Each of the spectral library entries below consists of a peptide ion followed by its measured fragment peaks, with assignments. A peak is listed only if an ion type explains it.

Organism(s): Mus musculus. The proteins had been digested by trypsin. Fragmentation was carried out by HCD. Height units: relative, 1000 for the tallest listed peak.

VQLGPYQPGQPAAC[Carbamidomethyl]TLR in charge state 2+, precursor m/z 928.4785
BEGIN PEAKS
peak 136.076 57 <imm Y>
peak 155.082 55 <internal GP>
peak 175.119 67 <y1>
peak 200.140 14 <a2>
peak 211.108 41 <b2-NH3>
peak 226.119 40 <internal QP>
peak 228.135 196 <b2>
peak 233.128 53 <internal PY-CO>
peak 242.151 15 <internal QL>
peak 261.125 22 <internal PY>
peak 283.142 48 <internal QPG>
peak 288.204 38 <y2>
peak 292.130 16 <internal YQ>
peak 299.171 16 <internal QLG>
peak 318.146 55 <internal GPY>
peak 341.218 23 <b3>
peak 389.181 111 <internal PYQ>
peak 446.202 76 <internal GPYQ>
peak 549.282 18 <y4>
peak 590.796 21 <y11-H2O++>
peak 658.354 22 <b6>
peak 786.411 43 <b7>
peak 788.408 325 <y7>
peak 973.484 47 <y9>
peak 1053.518 43 <y10-NH3>
peak 1070.542 1000 <y10>
peak 1198.597 111 <y11>
peak 1458.712 125 <y13>
peak 1515.738 145 <y14>
peak 1628.823 49 <y15>
END PEAKS
Est. probability: 99%

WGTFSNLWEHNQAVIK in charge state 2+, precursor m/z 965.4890
BEGIN PEAKS
peak 147.113 986 <y1>
peak 159.092 973 <imm W>
peak 244.112 346 <b2>
peak 260.197 789 <y2>
peak 327.145 231 <b3-H2O>
peak 345.158 557 <b3>
peak 359.265 260 <y3>
peak 430.304 240 <y4>
peak 579.257 252 <b5>
peak 672.405 324 <y6>
peak 789.363 228 <b7-NH3>
peak 809.463 662 <y7>
peak 843.938 225 <y14++>
peak 938.509 682 <y8>
peak 956.472 244 <prec-H2O++>
peak 1124.590 1000 <y9>
peak 1237.675 319 <y10>
peak 1351.707 349 <y11>
peak 1438.745 479 <y12>
peak 1554.698 216 <b13-NH3>
peak 1571.714 206 <b13>
END PEAKS
Est. probability: 99%

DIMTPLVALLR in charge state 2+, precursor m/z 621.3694
BEGIN PEAKS
peak 86.097 502 <imm L/I>
peak 104.053 292 <imm M>
peak 158.092 27 <y1-NH3>
peak 175.119 217 <y1>
peak 183.150 135 <internal PL-CO>
peak 185.128 22 <internal AL>
peak 201.123 1000 <a2>
peak 205.101 88 <internal MT-CO>
peak 211.144 139 <internal PL>
peak 213.159 25 <internal LV>
peak 229.118 557 <b2>
peak 233.095 179 <internal MT>
peak 271.176 23 <y2-NH3>
peak 288.203 33 <y2>
peak 310.212 48 <internal PLV>
peak 360.159 137 <b3>
peak 381.250 45 <internal PLVA>
peak 391.269 136 <y7++>
peak 401.286 31 <y3>
peak 441.791 24 <y8++>
peak 461.207 43 <b4>
peak 472.324 142 <y4>
peak 494.334 39 <internal PLVAL>
peak 498.308 67 <y9-H2O++>
peak 571.393 167 <y5>
peak 684.476 101 <y6>
peak 764.503 26 <y7-NH3>
peak 781.530 897 <y7>
peak 882.579 225 <y8>
peak 995.606 52 <y9-H2O>
peak 1013.618 246 <y9>
END PEAKS
Est. probability: 99%